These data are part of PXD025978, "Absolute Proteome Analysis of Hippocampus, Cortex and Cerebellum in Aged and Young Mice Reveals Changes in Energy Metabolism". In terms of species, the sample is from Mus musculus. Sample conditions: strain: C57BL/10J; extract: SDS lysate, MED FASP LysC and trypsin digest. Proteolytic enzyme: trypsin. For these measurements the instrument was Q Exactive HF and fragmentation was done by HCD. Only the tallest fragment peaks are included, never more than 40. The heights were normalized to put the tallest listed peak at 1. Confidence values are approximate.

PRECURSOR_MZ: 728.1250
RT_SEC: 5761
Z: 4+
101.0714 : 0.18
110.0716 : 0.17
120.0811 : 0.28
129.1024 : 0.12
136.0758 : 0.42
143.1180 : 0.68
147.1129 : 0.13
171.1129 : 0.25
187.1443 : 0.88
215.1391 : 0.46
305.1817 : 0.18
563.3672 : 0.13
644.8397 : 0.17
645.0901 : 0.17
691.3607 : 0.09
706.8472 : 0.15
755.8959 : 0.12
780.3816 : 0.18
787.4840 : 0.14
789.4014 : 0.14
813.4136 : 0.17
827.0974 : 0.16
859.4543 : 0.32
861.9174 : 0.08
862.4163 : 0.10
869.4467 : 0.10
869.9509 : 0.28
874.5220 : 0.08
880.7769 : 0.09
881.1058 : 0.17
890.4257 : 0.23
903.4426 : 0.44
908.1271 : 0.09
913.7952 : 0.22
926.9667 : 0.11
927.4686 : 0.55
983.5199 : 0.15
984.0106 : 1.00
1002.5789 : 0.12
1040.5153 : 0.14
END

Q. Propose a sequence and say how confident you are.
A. GIVTRLFSQQGYFLQMHPDGTIDGTK, almost certain, 99%

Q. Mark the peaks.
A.
  187.14 internal TI-CO
  143.12 a2
  215.14 internal TI
  903.44 y9
  136.08 Imm-Y
  120.08 Imm-F
  171.11 b2
  890.43 y16++
  913.80 y24+++
  780.38 y14++
  305.18 y3
  101.07 Imm-Q
  881.11 y23+++ isotope
  110.07 Imm-H
  706.85 y13++
  787.48 b7
  1040.52 y10
  147.11 y1
  129.10 y1-H2O
  1002.58 b9
  926.97 b16-NH3++
  862.42 y15++ isotope
  691.36 y7
  880.78 y23+++
  861.92 y15++
  874.52 b8

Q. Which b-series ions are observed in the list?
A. b2, b7, b8 and b9.

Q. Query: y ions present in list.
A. y1, y3, y7, y9, y10, y13, y14, y15, y16, y23 and y24.

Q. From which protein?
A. Fibroblast growth factor 12 (Fgf12, P61329), residues 72 to 97.